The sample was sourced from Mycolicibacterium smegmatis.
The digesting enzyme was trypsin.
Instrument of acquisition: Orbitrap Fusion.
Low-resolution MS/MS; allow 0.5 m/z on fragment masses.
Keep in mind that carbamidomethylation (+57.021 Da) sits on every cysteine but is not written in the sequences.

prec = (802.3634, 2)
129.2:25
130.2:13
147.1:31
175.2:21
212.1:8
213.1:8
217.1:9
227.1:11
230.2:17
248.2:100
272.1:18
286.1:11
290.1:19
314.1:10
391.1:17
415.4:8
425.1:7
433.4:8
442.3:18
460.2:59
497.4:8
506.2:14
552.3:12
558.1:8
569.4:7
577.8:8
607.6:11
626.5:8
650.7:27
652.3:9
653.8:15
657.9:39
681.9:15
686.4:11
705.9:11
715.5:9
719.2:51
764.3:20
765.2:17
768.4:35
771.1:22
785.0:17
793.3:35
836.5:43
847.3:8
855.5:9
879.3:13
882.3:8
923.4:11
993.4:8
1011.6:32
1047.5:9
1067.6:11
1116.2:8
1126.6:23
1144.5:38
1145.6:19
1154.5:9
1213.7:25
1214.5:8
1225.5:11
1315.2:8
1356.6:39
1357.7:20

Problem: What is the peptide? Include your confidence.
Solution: SSDTSDSRPPNPDTK (very high)

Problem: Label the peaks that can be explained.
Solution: 248.2 [y2], 460.2 [y4], 768.4 [y7], 1011.6 [y9], 506.2 [y9^2], 1126.6 [y10], 1213.7 [y11], 607.6 [y11^2], 657.9 [y12^2], 715.5 [y13^2], 175.2 [b2], 290.1 [b3], 391.1 [b4], 836.5 [b8], 1144.5 [b11], 1356.6 [b13], 129.2 [y1-18], 230.2 [y2-18], 442.3 [y4-18], 497.4 [y9-18^2], 272.1 [b3-18], 652.3 [a7], 147.1 [y1 or a2], 793.3 [prec-18^2], 1145.6 [b11 13C], 1214.5 [y11 13C], 1357.7 [b13 13C]